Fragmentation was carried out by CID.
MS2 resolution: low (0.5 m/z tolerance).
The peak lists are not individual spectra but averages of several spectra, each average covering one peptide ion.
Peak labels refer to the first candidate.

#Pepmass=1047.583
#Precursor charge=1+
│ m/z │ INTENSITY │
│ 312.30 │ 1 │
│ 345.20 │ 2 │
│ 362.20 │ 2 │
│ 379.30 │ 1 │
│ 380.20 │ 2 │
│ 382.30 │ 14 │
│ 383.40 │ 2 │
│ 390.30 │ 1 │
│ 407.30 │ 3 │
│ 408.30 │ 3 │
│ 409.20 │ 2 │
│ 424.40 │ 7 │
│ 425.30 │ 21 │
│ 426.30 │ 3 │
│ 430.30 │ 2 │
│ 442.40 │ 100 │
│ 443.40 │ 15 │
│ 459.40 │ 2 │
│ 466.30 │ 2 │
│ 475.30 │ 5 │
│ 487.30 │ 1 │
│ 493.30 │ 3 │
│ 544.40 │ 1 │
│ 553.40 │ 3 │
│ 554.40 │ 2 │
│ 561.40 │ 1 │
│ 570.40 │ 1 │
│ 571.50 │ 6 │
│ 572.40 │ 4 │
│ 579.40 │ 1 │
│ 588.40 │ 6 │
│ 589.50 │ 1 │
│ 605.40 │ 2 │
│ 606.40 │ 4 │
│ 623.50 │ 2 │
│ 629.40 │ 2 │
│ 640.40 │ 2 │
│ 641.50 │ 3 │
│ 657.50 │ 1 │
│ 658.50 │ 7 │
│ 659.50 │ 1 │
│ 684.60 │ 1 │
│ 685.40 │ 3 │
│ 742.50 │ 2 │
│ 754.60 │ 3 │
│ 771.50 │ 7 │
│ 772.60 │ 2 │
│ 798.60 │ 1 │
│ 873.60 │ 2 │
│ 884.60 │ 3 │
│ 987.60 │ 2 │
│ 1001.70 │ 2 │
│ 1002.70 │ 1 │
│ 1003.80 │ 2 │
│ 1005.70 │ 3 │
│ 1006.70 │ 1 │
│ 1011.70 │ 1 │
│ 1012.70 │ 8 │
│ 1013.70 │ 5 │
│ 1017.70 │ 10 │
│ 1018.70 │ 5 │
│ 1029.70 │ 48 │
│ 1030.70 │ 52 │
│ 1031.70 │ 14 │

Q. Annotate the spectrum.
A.
ion	m/z
y4	442.40
precursor-17	1030.70
precursor-18	1029.70
y4-17	425.30
y4 iso1	443.40
y6	658.50
y7	771.50
b5-18	588.40
y4-17 iso1	426.30
y8	884.60
y7 iso1	772.60
b5-18 iso1	589.50
y6 iso1	659.50

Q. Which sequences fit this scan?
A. YIISEPLGR - 0.99

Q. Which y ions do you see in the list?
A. y4, y6, y7 and y8.

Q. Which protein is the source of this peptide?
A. Deoxyribonuclease-1 (Dnase1, P21704), residues 87 to 95.

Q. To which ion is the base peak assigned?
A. What appears at m/z 442.40 is y4, namely the last 4 residues (PLGR), charge 1+.